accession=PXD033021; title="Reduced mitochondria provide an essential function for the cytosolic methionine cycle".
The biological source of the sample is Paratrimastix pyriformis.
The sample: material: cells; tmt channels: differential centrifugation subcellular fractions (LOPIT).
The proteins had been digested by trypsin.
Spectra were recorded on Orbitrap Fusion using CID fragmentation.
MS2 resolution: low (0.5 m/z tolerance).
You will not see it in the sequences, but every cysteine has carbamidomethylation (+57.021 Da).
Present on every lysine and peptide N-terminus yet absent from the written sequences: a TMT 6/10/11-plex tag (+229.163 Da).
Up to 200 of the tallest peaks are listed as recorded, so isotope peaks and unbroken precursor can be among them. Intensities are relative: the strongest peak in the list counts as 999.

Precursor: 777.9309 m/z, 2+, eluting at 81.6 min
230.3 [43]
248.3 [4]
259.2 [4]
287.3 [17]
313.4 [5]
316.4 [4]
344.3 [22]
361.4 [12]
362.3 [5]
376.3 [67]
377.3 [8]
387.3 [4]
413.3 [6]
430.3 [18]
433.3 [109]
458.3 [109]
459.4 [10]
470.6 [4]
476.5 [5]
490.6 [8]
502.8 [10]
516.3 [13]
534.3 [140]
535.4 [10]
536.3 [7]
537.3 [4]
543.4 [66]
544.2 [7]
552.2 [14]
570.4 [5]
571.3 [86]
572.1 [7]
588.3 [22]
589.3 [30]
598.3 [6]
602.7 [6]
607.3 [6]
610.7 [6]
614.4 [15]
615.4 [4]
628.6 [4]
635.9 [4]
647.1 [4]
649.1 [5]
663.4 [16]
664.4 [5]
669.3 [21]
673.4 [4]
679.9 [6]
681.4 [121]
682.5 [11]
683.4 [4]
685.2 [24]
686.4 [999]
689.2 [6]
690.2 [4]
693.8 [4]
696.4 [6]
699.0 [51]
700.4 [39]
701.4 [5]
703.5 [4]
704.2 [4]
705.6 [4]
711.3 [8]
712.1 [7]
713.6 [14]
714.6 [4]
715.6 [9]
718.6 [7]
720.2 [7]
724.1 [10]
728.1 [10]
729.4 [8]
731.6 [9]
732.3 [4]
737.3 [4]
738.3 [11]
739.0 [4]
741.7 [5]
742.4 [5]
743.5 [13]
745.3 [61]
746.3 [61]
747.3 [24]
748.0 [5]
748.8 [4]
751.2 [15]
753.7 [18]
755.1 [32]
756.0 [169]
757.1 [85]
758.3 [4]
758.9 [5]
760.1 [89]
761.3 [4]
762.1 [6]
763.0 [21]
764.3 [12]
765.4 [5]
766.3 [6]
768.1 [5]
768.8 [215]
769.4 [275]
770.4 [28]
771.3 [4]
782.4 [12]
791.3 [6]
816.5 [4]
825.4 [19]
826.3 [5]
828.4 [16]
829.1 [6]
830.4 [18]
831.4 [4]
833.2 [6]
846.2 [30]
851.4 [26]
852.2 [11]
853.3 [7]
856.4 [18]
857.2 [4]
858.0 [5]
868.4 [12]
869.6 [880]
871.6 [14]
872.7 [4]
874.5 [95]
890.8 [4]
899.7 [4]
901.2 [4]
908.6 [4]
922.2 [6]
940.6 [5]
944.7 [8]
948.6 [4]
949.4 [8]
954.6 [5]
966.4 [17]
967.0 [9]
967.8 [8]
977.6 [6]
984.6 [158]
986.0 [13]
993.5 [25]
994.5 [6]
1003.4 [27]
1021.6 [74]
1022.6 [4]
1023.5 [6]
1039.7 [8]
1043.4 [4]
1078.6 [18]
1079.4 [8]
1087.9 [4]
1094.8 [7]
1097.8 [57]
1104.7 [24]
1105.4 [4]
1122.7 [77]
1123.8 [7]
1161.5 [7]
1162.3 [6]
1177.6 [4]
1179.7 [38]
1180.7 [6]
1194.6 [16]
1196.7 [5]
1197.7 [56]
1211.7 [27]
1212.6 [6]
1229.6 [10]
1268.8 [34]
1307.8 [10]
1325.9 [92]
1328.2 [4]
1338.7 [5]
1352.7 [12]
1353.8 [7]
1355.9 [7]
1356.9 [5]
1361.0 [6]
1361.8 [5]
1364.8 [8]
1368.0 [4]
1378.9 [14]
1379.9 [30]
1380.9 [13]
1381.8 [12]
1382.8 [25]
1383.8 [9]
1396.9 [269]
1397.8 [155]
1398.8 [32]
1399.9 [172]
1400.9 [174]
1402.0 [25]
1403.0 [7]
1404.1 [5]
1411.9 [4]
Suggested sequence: GGNLDSTFTGK (99%)
PTMs: only the fixed ones
Mass error: +1.1 ppm
Share of listed intensity explained: 51%
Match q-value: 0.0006
Taxon: Paratrimastix pyriformis
Order not fixed by the main ion series: S6-T7
Fragment matches:
344.3 → b2
376.3 → y1
377.3 → y1 iso1
433.3 → y2
458.3 → b3
459.4 → b3 iso1
534.3 → y3
535.4 → y3 iso1
543.4 → a4
571.3 → b4
681.4 → y4
682.5 → y4 iso1
686.4 → b5
768.8 → prec-18(2+)
869.6 → y6
874.5 → b7
984.6 → y7
993.5 → a8
1021.6 → b8
1022.6 → b8 iso1
1104.7 → b9-18
1122.7 → b9
1123.8 → b9 iso1
1179.7 → b10
1180.7 → b10 iso1
1211.7 → y9
1212.6 → y9 iso1
1268.8 → y10